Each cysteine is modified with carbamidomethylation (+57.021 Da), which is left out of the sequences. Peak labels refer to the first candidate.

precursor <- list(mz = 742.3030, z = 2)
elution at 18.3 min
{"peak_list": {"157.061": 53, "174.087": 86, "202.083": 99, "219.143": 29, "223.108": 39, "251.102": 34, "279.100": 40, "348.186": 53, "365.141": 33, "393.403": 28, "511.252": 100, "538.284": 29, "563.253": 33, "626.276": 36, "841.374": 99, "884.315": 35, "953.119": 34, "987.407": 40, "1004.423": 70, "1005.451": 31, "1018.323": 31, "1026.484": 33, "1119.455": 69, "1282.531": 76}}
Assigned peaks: {"a2": 174.087, "b2": 202.083, "int SY-CO": 223.108, "int SY": 251.102, "y3": 348.186, "b3": 365.141, "y4": 511.252, "y5": 626.276, "y7": 841.374, "y8-NH3": 987.407, "y8": 1004.423, "y9": 1119.455, "y10": 1282.531}
Likeliest peptide: NSYDYNTDYNSK
Probability: 0.99
PTMs: none
Theoretical neutral mass: 1482.5899 Da
Matched intensity: 69%
Bonds covered: 7 of 11
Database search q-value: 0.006

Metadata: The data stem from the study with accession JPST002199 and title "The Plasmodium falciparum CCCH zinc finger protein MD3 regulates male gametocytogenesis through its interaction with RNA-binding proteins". Sample conditions: organism: Plasmodium falciparum. Cleaved with trypsin. Precursors were fragmented using HCD.